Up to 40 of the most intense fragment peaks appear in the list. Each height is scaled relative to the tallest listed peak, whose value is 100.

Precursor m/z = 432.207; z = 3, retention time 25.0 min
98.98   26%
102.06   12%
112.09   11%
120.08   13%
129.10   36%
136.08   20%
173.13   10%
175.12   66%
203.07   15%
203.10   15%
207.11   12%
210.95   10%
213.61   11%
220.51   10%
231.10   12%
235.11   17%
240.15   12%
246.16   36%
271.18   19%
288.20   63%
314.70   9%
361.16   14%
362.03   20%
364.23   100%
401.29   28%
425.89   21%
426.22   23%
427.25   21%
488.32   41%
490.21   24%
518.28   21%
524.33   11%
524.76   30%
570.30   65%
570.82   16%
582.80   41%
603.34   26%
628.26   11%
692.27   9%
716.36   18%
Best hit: RM[+15.9949]GESDDSILR
Assignment confidence: very strong, 99%
Molecular formula: C50H87N17O21S; Explained intensity: 34%; Bonds covered: 7 of 10; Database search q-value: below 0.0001; From protein: Small ribosomal subunit protein eS21 (RPS21, P63220); Residues: 61-71; Species: Homo sapiens; Measured neutral mass: 1293.599 Da; Order not shown by the fragments: R1-G3, S5-D6
Interpreted peaks:
imm E: 102.06
imm R-17: 112.09
y1: 175.12
b2-64: 240.15
y2-17: 271.18
y2: 288.20
b3: 361.16
y3: 401.29
y4: 488.32
b4: 490.21
y5: 603.34
b6-64: 628.26
b6: 692.27

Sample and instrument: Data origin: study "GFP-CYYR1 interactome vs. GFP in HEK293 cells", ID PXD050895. Source organism: Homo sapiens. Conditions of this sample: strain: HEK293; material: cell lysate; extract: GFP-Trap affinity pull-down. The enzyme used for digestion was trypsin. The instrument was Q Exactive HF-X, and the fragmentation method was HCD.